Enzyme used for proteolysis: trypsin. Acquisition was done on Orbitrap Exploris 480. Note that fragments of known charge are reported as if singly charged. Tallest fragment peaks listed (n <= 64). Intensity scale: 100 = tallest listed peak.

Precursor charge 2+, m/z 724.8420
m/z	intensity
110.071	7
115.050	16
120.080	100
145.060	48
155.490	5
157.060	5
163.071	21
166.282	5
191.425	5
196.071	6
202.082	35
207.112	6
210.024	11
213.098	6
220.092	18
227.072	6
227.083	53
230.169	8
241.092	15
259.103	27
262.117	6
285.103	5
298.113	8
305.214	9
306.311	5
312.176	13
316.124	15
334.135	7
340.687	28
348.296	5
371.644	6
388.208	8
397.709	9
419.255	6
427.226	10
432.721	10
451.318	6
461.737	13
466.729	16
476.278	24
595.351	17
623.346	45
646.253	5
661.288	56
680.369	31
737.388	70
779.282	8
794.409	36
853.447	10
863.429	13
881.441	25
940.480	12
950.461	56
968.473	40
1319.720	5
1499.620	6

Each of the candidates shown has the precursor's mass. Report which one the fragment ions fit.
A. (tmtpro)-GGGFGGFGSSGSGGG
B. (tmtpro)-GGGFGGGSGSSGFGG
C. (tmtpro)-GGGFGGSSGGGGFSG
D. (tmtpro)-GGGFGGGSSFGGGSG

Choice D ((tmtpro)-GGGFGGGSSFGGGSG).

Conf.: 99%
Ions assigned: {"y2": 163.07, "y3": 220.09, "y5": 334.14, "b2": 419.26, "b3": 476.28, "b4": 623.35, "b5": 680.37, "b6": 737.39, "b7": 794.41, "b8": 881.44, "b9": 968.47, "y2-H2O": 145.06, "y3-H2O": 202.08, "y4-H2O": 259.10, "y5-H2O": 316.12, "b8-H2O": 863.43, "b9-H2O": 950.46, "a4": 595.35, "a8": 853.45, "a9": 940.48, "internal GG": 115.05, "internal GGF": 262.12, "immonium F": 120.08, "cleaved tag": 305.21}